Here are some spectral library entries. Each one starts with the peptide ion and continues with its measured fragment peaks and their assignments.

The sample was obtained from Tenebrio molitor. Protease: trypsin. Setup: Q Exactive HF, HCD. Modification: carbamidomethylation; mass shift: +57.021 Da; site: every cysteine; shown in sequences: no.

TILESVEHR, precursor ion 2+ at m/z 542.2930
110.072 27 imm H
117.102 5
120.081 14
127.050 4
129.066 5
129.102 43
130.086 12
133.043 5
136.076 61
143.117 8
147.113 20
158.092 5 y1-NH3+
159.113 4
167.092 4
169.133 10
175.119 27 y1+
183.149 4
187.144 100 a2+
197.128 10 b2-H2O+
200.771 7
200.795 9
215.139 40 b2+
216.097 5
228.134 9
234.145 4
235.144 36
242.149 4
243.133 6 int LE
248.160 5
249.160 5
255.145 10
263.139 4
272.126 5
272.171 14
275.171 9
312.179 17 y2+
359.703 4
364.950 5
365.005 5
369.221 4
407.968 6
441.221 6 y3+
471.761 5
480.281 5
488.728 4
513.350 5
539.332 6
540.330 6
544.304 6
549.289 6
555.278 6
570.305 7
613.372 8
627.320 31 y5+
654.347 5
688.399 6
705.380 5
738.353 4 y6-H2O+
756.364 28 y6+
806.395 4
820.404 18
869.447 58 y7+
871.437 4
884.522 7
Reliability: 99%